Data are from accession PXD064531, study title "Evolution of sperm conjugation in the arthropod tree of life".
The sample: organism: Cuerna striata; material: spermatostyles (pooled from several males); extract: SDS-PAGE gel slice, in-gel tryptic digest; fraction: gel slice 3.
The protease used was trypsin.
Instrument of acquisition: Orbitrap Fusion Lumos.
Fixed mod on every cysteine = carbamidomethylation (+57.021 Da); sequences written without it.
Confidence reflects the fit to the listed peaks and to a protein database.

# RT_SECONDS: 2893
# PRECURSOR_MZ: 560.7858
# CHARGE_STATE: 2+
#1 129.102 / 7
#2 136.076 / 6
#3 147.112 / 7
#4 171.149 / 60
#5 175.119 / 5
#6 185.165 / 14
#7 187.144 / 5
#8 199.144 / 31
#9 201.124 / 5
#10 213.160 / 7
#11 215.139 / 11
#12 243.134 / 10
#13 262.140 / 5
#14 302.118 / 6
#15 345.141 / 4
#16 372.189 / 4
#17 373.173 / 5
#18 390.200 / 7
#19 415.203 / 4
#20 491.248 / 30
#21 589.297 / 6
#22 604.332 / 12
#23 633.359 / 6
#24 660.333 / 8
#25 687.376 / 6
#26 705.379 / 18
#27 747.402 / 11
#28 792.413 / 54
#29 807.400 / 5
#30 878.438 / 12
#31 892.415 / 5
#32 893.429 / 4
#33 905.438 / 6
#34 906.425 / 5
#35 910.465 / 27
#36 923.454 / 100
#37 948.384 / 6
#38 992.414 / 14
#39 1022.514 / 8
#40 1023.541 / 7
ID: LEAFAGANAEK 0.90
PTMs: none
Theoretical neutral mass: 1119.5560 Da
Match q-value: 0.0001
Protein: Thioredoxin (g.9390, A0A1B6GKE4)
Annotation: 129.10: y1-H2O, 147.11: y1, 215.14: a2, 243.13: b2, 589.30: b6, 660.33: b7, 807.40: y8, 878.44: y9
Likely co-fragmented peptide: VVMSTITQDK [z=2] - 199.14: b2, 262.14: y2, 390.20: y3, 491.25: y4, 604.33: y5, 705.38: y6, 792.41: y7, 923.45: y8, 1022.51: y9